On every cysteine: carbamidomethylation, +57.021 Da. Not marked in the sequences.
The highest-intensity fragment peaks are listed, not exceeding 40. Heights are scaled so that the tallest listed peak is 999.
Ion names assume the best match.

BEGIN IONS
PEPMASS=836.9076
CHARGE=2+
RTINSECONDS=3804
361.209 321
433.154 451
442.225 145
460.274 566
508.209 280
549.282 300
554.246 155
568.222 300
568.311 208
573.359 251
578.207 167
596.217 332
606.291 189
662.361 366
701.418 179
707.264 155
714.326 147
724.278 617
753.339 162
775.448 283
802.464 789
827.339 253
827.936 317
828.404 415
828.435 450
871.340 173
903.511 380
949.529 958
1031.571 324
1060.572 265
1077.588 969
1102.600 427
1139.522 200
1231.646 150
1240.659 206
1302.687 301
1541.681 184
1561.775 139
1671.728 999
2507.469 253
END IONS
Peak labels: 361.209 y(3), 433.154 b(4), 460.274 y(4), 568.222 a(5), 573.359 y(5), 578.207 b(5)-H2O, 596.217 b(5), 701.418 y(6), 724.278 b(6), 802.464 y(7), 871.340 b(7), 949.529 y(8), 1060.572 y(9)-NH3, 1077.588 y(9), 1240.659 y(10)
Best hit: TDTDYQFTQIVVDK
Conf.: near certain
Calculated monoisotopic mass: 1671.7992 Da
Matched intensity: 48%
Bond coverage: 8 of 13
Order taken from the database: T1-D4, V12-K14

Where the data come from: The enzyme used for digestion was trypsin. Acquisition was done on timsTOF Pro.